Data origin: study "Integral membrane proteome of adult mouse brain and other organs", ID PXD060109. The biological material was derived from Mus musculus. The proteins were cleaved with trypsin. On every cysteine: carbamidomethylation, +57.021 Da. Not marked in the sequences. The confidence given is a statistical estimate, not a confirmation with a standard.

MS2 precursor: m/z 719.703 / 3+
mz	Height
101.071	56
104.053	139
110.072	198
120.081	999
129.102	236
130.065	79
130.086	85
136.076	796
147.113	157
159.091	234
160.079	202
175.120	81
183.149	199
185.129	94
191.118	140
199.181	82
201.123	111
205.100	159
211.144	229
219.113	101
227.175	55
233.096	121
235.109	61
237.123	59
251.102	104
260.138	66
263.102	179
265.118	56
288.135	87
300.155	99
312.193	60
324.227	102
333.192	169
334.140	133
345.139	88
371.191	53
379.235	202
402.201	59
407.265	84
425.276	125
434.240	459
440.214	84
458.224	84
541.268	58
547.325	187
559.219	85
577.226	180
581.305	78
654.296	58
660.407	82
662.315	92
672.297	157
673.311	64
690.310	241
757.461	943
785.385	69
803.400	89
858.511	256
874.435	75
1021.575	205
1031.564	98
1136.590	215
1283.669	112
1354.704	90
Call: MTSAGEIIAFDYTPLITWK - very high
Modified residues: none | Elemental formula: C101H153N21O29S | Monoisotopic mass: 2156.0864 Da | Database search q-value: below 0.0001 | Protein: Solute carrier family 13 member 1 (Slc13a1, Q9JHI4) | Protein positions: 406-424 | Protein's organism: Mus musculus | Precursor neutral mass: 2156.087 Da
Interpreted peaks: y1 = 147.113; y2 = 333.192; y3 = 434.240; y4 = 547.325; y5 = 660.407; y6 = 757.461; y6(2+) = 379.235; y7 = 858.511; y8 = 1021.575; y9 = 1136.590; y10 = 1283.669; y11 = 1354.704; b2 = 233.096; b6 = 577.226; b7 = 690.310; b8 = 803.400; b9 = 874.435; y1-H2O = 129.102; y1-NH3 = 130.086; b6-H2O = 559.219; b7-H2O = 672.297; b8-H2O = 785.385; a2 = 205.100; a7 = 662.315; internal PL-CO = 183.149; internal IA = 185.129; internal AF-CO = 191.118; internal II-CO = 199.181; internal PL = 211.144; internal AF = 219.113; internal II = 227.175; internal FD-CO = 235.109; internal YT-CO = 237.123; internal TW-CO = 260.138; internal FD = 263.102; internal YT = 265.118; internal TW = 288.135; internal GEI = 300.155; internal TPL = 312.193; internal PLI = 324.227; internal AFD = 334.140; internal SAGE = 345.139; internal AGEI = 371.191; internal TPLI = 425.276; imm(M) = 104.053; imm(F) = 120.081; imm(Y) = 136.076; imm(W) = 159.091